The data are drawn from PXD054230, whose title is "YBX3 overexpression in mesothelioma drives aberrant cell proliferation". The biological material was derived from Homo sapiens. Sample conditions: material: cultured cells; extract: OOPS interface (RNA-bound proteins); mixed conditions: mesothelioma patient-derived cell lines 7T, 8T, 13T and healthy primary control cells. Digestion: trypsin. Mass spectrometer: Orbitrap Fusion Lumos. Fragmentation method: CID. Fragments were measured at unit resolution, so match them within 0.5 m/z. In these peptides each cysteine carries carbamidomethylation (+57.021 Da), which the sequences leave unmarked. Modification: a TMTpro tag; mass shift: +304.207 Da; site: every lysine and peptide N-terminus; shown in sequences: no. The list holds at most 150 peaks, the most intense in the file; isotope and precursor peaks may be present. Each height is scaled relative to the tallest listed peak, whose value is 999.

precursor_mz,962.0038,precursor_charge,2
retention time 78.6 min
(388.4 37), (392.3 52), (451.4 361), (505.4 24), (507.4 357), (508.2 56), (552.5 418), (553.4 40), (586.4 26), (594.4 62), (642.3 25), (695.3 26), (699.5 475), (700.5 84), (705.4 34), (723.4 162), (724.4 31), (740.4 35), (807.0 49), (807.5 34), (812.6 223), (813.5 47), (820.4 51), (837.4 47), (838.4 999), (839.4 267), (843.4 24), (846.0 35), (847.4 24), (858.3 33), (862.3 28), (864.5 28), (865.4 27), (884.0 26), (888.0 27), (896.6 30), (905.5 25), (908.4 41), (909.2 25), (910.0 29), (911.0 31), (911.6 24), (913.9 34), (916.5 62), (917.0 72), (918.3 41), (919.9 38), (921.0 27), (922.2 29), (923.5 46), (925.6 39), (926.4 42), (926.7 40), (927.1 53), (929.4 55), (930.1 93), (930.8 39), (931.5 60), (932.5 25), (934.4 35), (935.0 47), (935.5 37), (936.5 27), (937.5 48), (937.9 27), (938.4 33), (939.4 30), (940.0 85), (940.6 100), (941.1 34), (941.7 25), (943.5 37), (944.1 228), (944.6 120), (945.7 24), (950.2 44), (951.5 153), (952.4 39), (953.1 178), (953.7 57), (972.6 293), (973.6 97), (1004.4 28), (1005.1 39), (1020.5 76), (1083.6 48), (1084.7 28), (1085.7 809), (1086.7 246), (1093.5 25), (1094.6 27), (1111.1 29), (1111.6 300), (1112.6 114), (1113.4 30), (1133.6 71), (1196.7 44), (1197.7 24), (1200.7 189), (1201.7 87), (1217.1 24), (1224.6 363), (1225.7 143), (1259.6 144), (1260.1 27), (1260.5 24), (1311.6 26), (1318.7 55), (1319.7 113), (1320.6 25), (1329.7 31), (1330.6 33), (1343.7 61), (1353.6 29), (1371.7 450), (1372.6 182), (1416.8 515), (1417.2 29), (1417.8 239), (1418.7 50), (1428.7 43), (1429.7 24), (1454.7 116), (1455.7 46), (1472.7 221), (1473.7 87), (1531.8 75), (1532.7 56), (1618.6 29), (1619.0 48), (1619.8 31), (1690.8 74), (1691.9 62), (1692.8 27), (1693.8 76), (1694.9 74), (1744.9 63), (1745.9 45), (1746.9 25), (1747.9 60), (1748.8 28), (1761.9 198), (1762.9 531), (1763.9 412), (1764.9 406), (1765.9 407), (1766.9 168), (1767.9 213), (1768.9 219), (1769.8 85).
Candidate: SDSEDICLFTK
ID confidence: 0.99
Modified residues: only the fixed ones
Matched intensity: 55%
Bond coverage: 10 of 10
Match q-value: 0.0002
From protein: Ribosomal L1 domain-containing protein 1 (RSL1D1, O76021)
Position in protein: 90-100
Species: Homo sapiens
Measured neutral mass: 1921.993 Da
Order not shown by the fragments: none
Fragment matches:
ion	m/z
b1+	392.3
y1+	451.4
b2+	507.4
b2+ iso1	508.2
y2+	552.5
y2+ iso1	553.4
b3+	594.4
y3+	699.5
y3+ iso1	700.5
b4-H2O+	705.4
b4+	723.4
b4+ iso1	724.4
y4+	812.6
y4+ iso1	813.5
b5-H2O+	820.4
b5+	838.4
b5+ iso1	839.4
b6+	951.5
b6+ iso1	952.4
prec-H2O++	953.1
y5+	972.6
y5+ iso1	973.6
a7+	1083.6
y6+	1085.7
y6+ iso1	1086.7
b7-H2O+	1093.5
b7+	1111.6
b7+ iso1	1112.6
y7+	1200.7
y7+ iso1	1201.7
b8+	1224.6
b8+ iso1	1225.7
y8+	1329.7
y8+ iso1	1330.6
a9+	1343.7
b9-H2O+	1353.6
b9+	1371.7
b9+ iso1	1372.6
y9+	1416.8
b10-H2O+	1454.7
b10-H2O+ iso1	1455.7
b10+	1472.7
b10+ iso1	1473.7
y10+	1531.8
y10+ iso1	1532.7